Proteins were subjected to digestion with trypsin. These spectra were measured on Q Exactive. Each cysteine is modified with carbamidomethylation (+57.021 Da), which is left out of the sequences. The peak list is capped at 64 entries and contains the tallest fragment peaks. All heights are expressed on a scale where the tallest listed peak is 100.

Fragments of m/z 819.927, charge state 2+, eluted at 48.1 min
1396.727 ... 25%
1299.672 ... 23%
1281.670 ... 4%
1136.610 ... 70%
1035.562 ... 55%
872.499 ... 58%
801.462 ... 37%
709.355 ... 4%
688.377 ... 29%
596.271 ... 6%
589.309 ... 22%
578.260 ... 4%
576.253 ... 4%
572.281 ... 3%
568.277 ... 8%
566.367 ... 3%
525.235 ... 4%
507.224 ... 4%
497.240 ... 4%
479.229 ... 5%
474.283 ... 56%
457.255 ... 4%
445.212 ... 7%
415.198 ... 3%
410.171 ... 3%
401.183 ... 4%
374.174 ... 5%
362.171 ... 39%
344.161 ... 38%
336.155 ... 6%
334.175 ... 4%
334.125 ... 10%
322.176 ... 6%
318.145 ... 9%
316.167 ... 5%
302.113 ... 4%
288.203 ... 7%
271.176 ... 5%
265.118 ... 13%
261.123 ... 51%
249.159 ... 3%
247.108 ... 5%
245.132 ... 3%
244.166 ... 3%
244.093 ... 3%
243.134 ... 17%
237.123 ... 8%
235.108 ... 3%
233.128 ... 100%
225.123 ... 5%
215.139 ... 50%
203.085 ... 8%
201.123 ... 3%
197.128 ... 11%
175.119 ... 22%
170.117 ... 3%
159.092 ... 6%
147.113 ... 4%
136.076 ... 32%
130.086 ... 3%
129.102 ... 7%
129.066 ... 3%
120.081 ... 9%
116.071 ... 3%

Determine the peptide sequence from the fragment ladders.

At charge 2+, a precursor m/z of 819.927 gives a neutral mass of 1637.839 Da.

y series | from C-terminus | start H2O + H+ (19.018):
y1 175.119: +156.101 = R
y2 288.203: +113.084 = L/I
y3 474.283: +186.080 = W
y4 589.309: +115.026 = D
y5 688.377: +99.068 = V
y6 801.462: +113.085 = L/I
y7 872.499: +71.037 = A
y8 1035.562: +163.063 = Y
y9 1136.610: +101.048 = T
y10 1299.672: +163.062 = Y
y11 1396.727: +97.055 = P
The whole peptide (MH+) lies 242.12 above the last y ion, matching a gap that fits E + L/I, or K + N, or N + Q (order open)

That gives <gap 242.12>PYTYALVDWLR; these steps do not settle the rest. I and L are not distinguished.

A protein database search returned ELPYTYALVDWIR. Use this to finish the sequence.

EL accounts for the 242.12 gap (calc. 242.127).
Its calculated mass is 1637.845 Da, and the precursor gives 1637.839.

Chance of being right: 99%
Peaks accounted for: 136.076 Y immonium, 159.092 W immonium, 175.119 y_1, 215.139 a_2, 225.123 b_2-H2O, 233.128 int. PY-CO, 235.108 int. YA, 237.123 int. YT-CO, 243.134 b_2, 247.108 int. YT-H2O, 261.123 int. PY, 265.118 int. YT, 271.176 y_2-NH3, 288.203 y_2, 302.113 int. DW, 318.145 int. TYA-H2O, 322.176 b_3-H2O, 336.155 int. TYA, 344.161 int. PYT-H2O, 362.171 int. PYT, 401.183 int. VDW, 415.198 int. DWI, 457.255 y_3-NH3, 474.283 y_3, 525.235 int. PYTY, 572.281 y_4-NH3, 589.309 y_4, 596.271 int. PYTYA, 688.377 y_5, 709.355 int. PYTYAL, 801.462 y_6, 872.499 y_7, 1035.562 y_8, 1136.610 y_9, 1281.670 y_10-H2O, 1299.672 y_10, 1396.727 y_11